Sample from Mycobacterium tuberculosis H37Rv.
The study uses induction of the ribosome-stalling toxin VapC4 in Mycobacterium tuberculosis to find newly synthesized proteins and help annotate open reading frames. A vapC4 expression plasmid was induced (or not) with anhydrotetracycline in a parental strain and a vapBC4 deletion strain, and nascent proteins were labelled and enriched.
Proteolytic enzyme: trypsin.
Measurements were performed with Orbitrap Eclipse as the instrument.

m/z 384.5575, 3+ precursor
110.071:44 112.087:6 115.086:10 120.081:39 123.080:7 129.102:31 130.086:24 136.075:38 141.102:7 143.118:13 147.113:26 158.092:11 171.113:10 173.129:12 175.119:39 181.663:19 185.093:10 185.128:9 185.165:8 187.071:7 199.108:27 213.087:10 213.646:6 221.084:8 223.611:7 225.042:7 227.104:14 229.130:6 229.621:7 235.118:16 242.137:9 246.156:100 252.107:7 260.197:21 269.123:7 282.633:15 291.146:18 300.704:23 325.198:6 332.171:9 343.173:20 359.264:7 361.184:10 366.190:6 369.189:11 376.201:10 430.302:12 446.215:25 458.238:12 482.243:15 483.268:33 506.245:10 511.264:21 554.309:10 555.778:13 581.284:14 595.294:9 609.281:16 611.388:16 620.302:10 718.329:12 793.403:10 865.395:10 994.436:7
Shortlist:
1. PPHNYLAVIK (confidence 0.99)
Modifications: none; Calculated mass: 1150.6499 Da; Explained intensity: 28%; Backbone bonds with an ion: 7 of 9; From protein: Cell division protein FtsZ (ftsZ, P9WN95); Termini: one end was not made by the enzyme; Residues the ladder does not order: P1-H3
Peaks accounted for: 110.071 = imm(H) | 136.075 = imm(Y) | 129.102 = y1-H2O | 147.113 = y1 | 446.215 = b4 | 130.086 = y1-NH3 | 260.197 = y2 | 609.281 = b5 | 581.284 = a5 | 430.302 = y4 | 793.403 = b7 | 332.171 = b3 | 223.611 = b4++ | 359.264 = y3